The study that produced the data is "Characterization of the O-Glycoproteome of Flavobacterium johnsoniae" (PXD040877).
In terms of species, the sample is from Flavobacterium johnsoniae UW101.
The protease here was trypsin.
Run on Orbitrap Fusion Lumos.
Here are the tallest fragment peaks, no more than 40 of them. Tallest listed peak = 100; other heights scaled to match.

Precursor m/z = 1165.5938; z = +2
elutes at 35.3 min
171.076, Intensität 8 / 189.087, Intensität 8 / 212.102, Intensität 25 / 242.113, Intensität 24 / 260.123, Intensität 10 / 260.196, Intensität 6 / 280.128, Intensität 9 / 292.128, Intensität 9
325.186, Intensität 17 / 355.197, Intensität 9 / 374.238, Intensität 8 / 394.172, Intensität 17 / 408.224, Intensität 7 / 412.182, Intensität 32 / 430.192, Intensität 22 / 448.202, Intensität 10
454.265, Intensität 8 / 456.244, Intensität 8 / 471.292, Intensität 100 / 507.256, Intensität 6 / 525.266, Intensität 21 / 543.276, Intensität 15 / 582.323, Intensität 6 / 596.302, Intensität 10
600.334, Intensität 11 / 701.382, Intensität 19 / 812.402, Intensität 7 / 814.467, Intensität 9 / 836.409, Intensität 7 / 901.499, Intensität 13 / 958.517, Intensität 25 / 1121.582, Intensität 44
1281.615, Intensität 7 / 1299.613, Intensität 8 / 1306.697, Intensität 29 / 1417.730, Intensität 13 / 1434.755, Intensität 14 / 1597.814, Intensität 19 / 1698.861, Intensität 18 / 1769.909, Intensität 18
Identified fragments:
- y2 +IK, 260.196
- y3 +N, 374.238
- y4 +P, 471.292
- y5 +E, 600.334
- y6 +T, 701.382
- y7 +L, 814.467
- y8 +S, 901.499
- y9 +G, 958.517
- y10 +Y, 1121.582
- y11 +K[Carbamidomethyl], 1306.697
- y12 +Q, 1434.755
- y13 +Y, 1597.814
- y14 +T, 1698.861
- y15 +A, 1769.909
- b2 +ST, 189.087
- b3 +A, 260.123
- b5 +ST, 448.202
- y4-NH3, 454.265
- y5-H2O, 582.323
- y12-NH3, 1417.730
- b2-H2O, 171.076
- b3-H2O, 242.113
- b5-H2O, 430.192
- b6-H2O, 543.276
- b11-H2O++, 596.302
- internal PN, 212.102
- internal YQ, 292.128
- internal PNI, 325.186
Top hit: STASTIATYQK[Carbamidomethyl]YGSLTEPNIK 90%
Mods: carbamidomethylation on K11 | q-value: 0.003 | Protein: SusC-like TonB-dependent receptor (Fjoh_0736, A5FLZ8) | Species: Flavobacterium johnsoniae | Precursor neutral mass: 2329.173 Da | Order not shown by the fragments: S1-T2, S4-T5, I20-K21